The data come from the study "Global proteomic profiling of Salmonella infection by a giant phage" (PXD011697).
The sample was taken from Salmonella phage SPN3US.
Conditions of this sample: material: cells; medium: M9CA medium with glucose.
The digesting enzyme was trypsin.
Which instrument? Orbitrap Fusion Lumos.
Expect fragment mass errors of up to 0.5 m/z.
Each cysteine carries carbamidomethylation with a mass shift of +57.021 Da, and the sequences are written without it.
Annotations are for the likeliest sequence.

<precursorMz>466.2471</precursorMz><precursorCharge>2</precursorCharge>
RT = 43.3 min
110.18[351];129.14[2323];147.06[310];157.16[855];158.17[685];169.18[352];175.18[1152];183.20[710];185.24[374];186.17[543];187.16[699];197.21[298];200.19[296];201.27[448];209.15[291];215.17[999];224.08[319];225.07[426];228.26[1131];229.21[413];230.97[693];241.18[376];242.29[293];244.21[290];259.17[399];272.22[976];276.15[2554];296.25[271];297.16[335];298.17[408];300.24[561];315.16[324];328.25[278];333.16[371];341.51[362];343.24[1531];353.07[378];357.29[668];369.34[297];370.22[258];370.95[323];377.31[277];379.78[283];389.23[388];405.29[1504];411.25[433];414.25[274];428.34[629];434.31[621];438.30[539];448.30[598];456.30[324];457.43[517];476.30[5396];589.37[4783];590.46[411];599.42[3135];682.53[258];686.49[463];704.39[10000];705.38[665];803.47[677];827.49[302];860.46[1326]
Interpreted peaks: 175.18: y1, 276.15: y2, 405.29: y3, 476.30: y4, 589.37: y5, 704.39: y6, 803.47: y7, 860.46: y8, 129.14: b2, 228.26: b3, 343.24: b4, 456.30: b5, 157.16: y1-H2O, 259.17: y2-NH3, 686.49: y6-H2O, 438.30: b5-H2O, 200.19: a3, 428.34: a5, 590.46: y5 M+1, 705.38: y6 M+1
Sequence: AGVDLAETR
Probability correct: 99%
Molecular formula: C38H66N12O15 | Theoretical neutral mass: 930.4771 Da | Precursor mass error: +2.8 ppm | Share of listed intensity explained: 63% | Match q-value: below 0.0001 | Protein's organism: Salmonella phage | Measured neutral mass: 930.480 Da | Stretches of unproven order: none